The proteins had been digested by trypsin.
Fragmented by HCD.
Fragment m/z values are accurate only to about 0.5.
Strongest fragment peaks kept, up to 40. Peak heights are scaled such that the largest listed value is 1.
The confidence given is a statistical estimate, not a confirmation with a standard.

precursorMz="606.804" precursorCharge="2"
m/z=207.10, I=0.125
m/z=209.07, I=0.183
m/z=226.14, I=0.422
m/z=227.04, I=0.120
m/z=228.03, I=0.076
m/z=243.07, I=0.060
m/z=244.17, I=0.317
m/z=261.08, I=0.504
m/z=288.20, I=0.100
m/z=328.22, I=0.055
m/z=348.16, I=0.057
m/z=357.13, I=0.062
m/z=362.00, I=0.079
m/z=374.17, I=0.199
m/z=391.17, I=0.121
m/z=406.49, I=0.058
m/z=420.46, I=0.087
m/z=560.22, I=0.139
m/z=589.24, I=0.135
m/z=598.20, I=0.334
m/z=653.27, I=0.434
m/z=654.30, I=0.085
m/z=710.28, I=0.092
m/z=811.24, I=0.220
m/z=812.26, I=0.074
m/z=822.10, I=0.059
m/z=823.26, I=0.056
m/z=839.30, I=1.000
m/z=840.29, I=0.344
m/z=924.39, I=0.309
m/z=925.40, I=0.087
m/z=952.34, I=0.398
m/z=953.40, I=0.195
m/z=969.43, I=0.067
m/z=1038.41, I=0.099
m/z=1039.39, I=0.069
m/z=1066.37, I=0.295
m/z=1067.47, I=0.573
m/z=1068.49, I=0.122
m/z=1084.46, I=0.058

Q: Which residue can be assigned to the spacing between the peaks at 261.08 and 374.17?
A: The residue mass of leucine or isoleucine (L/I) is 113.08, which matches the gap of 113.09.

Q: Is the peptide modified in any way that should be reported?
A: No, nothing to report.

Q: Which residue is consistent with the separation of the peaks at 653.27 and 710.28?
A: The gap amounts to 57.01; the matching residue is glycine (G) at residue mass 57.02.

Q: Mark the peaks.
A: 261.08 (y2), 374.17 (y3), 560.22 (y5), 391.17 (b3), 653.27 (b5), 710.28 (b6), 839.30 (b7), 952.34 (b8), 1066.37 (b9), 243.07 (y2-H2O), 357.13 (y3-NH3), 207.10 (a2), 1038.41 (a9), 598.20 (prec-H2O 2+), 654.30 (b5 isotope), 840.29 (b7 isotope), 953.40 (b8 isotope)

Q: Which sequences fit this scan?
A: AYRFDGELNK
Confidence: 99%
Runners-up: none

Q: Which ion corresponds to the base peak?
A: Peak m/z 839.30 -> b7: the first 7 residues (AYRFDGE), charge 1+.

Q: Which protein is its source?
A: ATP-dependent protease PrkA (prkA, P39134), residues 236 to 245.

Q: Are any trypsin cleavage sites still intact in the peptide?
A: The chain stayed uncut after R3, which makes 1.